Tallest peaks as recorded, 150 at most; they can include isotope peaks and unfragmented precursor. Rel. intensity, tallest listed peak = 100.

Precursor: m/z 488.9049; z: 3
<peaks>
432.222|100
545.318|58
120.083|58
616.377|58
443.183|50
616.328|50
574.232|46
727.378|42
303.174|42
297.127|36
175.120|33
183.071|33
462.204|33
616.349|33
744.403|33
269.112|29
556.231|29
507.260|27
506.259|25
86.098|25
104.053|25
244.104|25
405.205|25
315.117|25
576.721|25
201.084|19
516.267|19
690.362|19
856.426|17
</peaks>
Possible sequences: {"EANQMFQALEQR": "almost certain, 99%"}
Modified residues: none
Formula: C61H97N19O21S
Theoretical neutral mass: 1463.6827 Da
Precursor error: +6.9 ppm
Explained intensity: 51%
Backbone bonds with an ion: 8 of 11
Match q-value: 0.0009
Order taken from the database: E1-A2, N3-Q4, A8-L9
Matched peaks: 86.098 = imm. L/I, 104.053 = imm. M, 120.083 = imm. F, 175.120 = y1, 201.084 = b2, 303.174 = y2, 432.222 = y3, 443.183 = b4, 556.231 = b5-H2O, 574.232 = b5, 616.349 = y5, 727.378 = y6-NH3, 744.403 = y6

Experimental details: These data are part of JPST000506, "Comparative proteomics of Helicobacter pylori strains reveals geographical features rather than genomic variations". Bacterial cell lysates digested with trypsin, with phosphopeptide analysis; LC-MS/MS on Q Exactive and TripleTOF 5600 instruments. Cleaved with trypsin.